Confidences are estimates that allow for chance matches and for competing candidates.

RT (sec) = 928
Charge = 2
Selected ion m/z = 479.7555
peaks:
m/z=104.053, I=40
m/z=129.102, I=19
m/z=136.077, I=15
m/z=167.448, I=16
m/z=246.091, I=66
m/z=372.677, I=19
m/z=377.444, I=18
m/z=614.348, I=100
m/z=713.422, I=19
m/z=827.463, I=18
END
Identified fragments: y5 = 614.348 | y6 = 713.422 | y7 = 827.463 | b2 = 246.091 | y1-H2O = 129.102 | immonium M = 104.053
Proposed peptides:
- MNVPQELK (90%)
Modified residues: none
Molecular formula: C41H71N11O13S
Monoisotopic mass: 957.4954 Da
Precursor mass error: +1.1 ppm
Bond coverage: 3 of 7
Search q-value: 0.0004
Species: Eubacterium maltosivorans
Residues the ladder does not order: P4-K8

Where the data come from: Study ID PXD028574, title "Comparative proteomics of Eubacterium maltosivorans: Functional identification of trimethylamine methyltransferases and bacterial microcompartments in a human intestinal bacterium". Sample organism: Eubacterium maltosivorans. Experimental condition: material: cells; medium: basal medium with 2.5 g/L peptone and 2.5 g/L yeast extract; time: late exponential phase. Cleaved with trypsin. How were the spectra acquired? On Orbitrap Exploris 480, using HCD.